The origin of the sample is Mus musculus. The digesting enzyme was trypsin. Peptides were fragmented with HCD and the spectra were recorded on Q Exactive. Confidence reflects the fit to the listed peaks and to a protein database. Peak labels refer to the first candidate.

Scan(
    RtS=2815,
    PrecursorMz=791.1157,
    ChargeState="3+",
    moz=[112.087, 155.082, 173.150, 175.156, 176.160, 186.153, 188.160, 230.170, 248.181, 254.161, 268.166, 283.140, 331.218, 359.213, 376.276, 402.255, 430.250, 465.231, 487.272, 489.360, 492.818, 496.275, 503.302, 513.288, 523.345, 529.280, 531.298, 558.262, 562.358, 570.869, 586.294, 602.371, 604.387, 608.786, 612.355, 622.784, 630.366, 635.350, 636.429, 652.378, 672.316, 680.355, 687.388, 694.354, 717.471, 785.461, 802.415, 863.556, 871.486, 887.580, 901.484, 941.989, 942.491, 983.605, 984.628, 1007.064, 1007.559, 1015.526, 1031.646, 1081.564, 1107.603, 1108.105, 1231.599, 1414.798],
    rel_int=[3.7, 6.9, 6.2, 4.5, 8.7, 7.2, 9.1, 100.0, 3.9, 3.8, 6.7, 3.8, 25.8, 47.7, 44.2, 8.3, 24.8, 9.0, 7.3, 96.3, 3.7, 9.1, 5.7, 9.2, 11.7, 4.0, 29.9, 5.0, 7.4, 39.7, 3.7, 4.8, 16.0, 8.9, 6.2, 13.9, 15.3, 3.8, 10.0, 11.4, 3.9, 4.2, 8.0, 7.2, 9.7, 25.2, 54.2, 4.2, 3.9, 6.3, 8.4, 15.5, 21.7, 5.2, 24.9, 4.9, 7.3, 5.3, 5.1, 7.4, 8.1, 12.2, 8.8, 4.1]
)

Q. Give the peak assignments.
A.
112.087 → immonium R-NH3
155.082 → int(PG)
230.170 → whole tag
254.161 → int(RP)
268.166 → int(PGL)
331.218 → a1
359.213 → b1
376.276 → y1
402.255 → a2
430.250 → b2
489.360 → y2
492.818 → y7++
496.275 → int(PGLLD)
503.302 → a3
513.288 → b3-H2O
531.298 → b3
562.358 → y8-NH3++
570.869 → y8++
602.371 → a4
604.387 → y3
612.355 → b4-H2O
630.366 → b4
687.388 → b5
694.354 → b11++
717.471 → y4
785.461 → y12++
802.415 → b6
871.486 → y14++
887.580 → y6
901.484 → b7
941.989 → b16++
942.491 → b16++ iso1
984.628 → y7
1007.064 → y17++
1007.559 → y17++ iso1
1015.526 → b8
1231.599 → b10

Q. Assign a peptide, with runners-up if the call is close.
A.
1. [TMT6plex]-Q[Deamidated]ATVGDVNTDRPGLLDLK[TMT6plex] [99%]

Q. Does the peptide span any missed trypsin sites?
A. No.

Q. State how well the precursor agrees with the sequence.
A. That is an error of +3.9 ppm, since the calculated m/z is 791.1126.

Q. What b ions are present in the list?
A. b1, b2, b3, b4, b5, b6, b7, b8, b10, b11 and b16.

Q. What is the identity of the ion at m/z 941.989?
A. m/z: 941.989 | Ion: b16++ | Description: the first 16 residues (QATVGDVNTDRPGLLD), charge 2+